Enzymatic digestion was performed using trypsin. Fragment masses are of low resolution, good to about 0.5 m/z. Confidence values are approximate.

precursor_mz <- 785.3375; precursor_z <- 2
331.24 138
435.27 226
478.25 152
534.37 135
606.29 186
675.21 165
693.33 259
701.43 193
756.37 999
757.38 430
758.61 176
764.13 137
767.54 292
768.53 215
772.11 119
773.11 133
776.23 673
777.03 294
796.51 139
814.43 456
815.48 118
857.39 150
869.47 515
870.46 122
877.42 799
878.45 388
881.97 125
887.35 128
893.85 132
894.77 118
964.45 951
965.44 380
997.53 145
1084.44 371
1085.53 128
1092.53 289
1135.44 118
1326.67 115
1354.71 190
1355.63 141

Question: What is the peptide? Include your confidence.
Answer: SQDFQSPDMVEMR
Conf.: 0.99

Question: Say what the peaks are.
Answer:
b3: 331.24
y3: 435.27
b4: 478.25
y4: 534.37
b5: 606.29
b6: 693.33
parent-H2O²⁺: 776.23
y7: 877.42
y7 13C: 878.45
b8-H2O: 887.35
y8: 964.45
y8 13C: 965.44
y9: 1092.53
b10: 1135.44
y11: 1354.71
y11 13C: 1355.63

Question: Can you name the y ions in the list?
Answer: y3, y4, y7, y8, y9 and y11.

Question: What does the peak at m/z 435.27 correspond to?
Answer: The ion y3 gives the peak at m/z 435.27; it corresponds to the last 3 residues (EMR), charge 1+.

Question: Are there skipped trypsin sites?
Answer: None were missed.

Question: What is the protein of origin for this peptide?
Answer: Uncharacterized protein (CGI_10003154, K1Q005), residues 13 to 25; number of other genes with the same peptide: 1.